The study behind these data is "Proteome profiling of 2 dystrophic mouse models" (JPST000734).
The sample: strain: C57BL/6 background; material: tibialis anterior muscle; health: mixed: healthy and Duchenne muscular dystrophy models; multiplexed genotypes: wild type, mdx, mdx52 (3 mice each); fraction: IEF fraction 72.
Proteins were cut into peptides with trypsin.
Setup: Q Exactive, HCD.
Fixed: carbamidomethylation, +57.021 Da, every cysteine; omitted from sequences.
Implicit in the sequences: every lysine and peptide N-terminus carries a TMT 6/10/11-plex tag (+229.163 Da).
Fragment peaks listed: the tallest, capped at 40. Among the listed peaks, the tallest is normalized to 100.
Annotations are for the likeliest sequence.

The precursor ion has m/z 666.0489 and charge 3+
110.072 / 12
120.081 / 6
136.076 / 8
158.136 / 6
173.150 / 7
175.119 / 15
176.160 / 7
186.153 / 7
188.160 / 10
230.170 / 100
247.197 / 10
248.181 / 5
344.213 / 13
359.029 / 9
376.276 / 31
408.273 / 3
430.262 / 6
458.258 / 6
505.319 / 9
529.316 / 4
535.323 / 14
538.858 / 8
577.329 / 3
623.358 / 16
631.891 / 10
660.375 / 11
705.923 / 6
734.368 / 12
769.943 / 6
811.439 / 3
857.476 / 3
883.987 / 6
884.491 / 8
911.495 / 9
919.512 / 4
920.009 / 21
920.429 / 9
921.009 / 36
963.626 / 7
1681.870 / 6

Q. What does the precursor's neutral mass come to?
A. Multiplying (m/z − 1.00728) by 3 gives a neutral mass of 1995.125 Da.

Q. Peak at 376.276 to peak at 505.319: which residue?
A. Difference 129.043, in line with glutamate (E) (residue mass 129.043).

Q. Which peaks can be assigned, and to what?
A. y1 = 376.276; y2 = 505.319; y4 = 963.626; y5^2 = 538.858; y7^2 = 631.891; y9^2 = 769.943; b1 = 344.213; b2 = 458.258; b4 = 734.368; b6 = 920.429; a2 = 430.262; a3 = 577.329; precursor-NH3^3 = 660.375; immonium F = 120.081; intact tag = 230.170

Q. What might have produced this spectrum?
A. NNFEGEITKEK
Confidence: 0.99

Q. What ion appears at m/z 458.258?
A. m/z 458.258 represents b2, namely the first 2 residues (NN), charge 1+.

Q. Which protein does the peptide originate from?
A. Protein disulfide-isomerase (P4hb, P09103), residues 216 to 226.